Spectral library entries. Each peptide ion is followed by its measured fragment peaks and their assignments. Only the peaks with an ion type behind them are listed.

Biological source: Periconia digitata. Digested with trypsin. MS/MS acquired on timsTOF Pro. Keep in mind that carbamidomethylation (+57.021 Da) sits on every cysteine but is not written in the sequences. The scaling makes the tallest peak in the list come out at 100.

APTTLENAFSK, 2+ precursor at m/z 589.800
234.140 / 4.2 (y2)
452.247 / 4.1 (y4)
496.747 / 2.9 (y9-H2O++)
505.757 / 5.9 (y9++)
545.775 / 3.7 (y10-NH3++)
566.284 / 9.0 (y5)
613.311 / 4.1 (b6)
677.326 / 9.0 (y6-H2O)
695.329 / 33.8 (y6)
727.351 / 3.5 (b7)
798.392 / 5.4 (b8)
808.411 / 34.1 (y7)
909.461 / 54.4 (y8)
1010.507 / 59.9 (y9)
1107.562 / 100.0 (y10)
1178.594 / 88.2 (p)
Probability correct: 0.99

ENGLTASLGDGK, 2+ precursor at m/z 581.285
283.099 / 3.2 (b3-H2O)
301.113 / 5.5 (b3)
376.177 / 5.8 (y4)
396.187 / 4.8 (b4-H2O)
397.177 / 1.8 (b4-NH3)
489.264 / 7.4 (y5)
497.230 / 8.4 (b5-H2O)
558.284 / 1.7 (y6-H2O)
568.271 / 2.5 (b6-H2O)
576.292 / 22.4 (y6)
629.332 / 1.7 (y7-H2O)
647.330 / 48.2 (y7)
673.308 / 2.1 (b7)
730.369 / 7.1 (y8-H2O)
748.377 / 100.0 (y8)
861.465 / 11.2 (y9)
900.466 / 2.5 (y10-H2O)
918.484 / 30.8 (y10)
1032.528 / 2.6 (y11)
Probability correct: 0.99

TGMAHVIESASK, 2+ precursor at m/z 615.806
498.208 / 3.1 (b5)
521.253 / 3.4 (y5)
607.300 / 1.9 (p-NH3++)
634.335 / 3.6 (y6)
710.351 / 3.6 (b7)
733.407 / 9.2 (y7)
839.405 / 2.7 (b8)
870.466 / 8.1 (y8)
926.434 / 1.1 (b9)
941.504 / 1.9 (y9)
1072.533 / 1.5 (y10)
1129.581 / 4.3 (y11)
1230.603 / 100.0 (p)
Probability correct: 0.99